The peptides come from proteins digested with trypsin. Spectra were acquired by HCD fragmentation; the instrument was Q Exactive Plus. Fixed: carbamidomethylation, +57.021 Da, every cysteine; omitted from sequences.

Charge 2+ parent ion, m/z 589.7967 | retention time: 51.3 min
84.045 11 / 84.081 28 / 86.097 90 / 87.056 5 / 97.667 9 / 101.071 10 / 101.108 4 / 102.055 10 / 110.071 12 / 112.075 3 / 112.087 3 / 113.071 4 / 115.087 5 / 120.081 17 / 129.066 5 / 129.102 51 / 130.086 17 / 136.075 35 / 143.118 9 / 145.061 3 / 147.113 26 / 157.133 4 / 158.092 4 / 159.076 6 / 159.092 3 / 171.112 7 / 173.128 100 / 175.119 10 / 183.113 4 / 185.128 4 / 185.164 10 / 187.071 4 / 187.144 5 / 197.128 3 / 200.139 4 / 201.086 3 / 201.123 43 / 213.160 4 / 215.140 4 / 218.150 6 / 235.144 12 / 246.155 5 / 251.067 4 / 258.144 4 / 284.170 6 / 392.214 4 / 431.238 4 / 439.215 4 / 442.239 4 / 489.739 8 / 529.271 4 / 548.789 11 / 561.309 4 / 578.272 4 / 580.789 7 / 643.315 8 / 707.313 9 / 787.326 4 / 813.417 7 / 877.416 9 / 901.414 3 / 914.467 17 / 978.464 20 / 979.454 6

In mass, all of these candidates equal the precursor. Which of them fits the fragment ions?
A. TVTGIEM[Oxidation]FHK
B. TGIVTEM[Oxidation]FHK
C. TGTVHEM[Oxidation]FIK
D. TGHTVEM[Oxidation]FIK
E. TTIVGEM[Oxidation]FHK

(A)
A count of matched b and y ions gives 10 for A, 6 for B, 2 for C, 3 for D and 5 for E.

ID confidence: 0.99
Peaks accounted for: 84.045 [E-18 immonium] | 84.081 [K-17 immonium] | 86.097 [L/I immonium] | 101.108 [K immonium] | 102.055 [E immonium] | 110.071 [H immonium] | 120.081 [F immonium] | 129.102 [y1-18] | 130.086 [y1-17] | 143.118 [internal GI-28] | 147.113 [y1] | 159.076 [internal TG] | 171.112 [internal GI] | 173.128 [a2] | 183.113 [b2-18] | 201.123 [b2] | 258.144 [internal VTG] | 284.170 [y2] | 431.238 [y3] | 439.215 [y7^2+] | 489.739 [y8^2+] | 578.272 [y4] | 580.789 [parent-18^2+] | 643.315 [y5-64] | 707.313 [y5] | 813.417 [y7-64] | 877.416 [y7] | 914.467 [y8-64] | 978.464 [y8]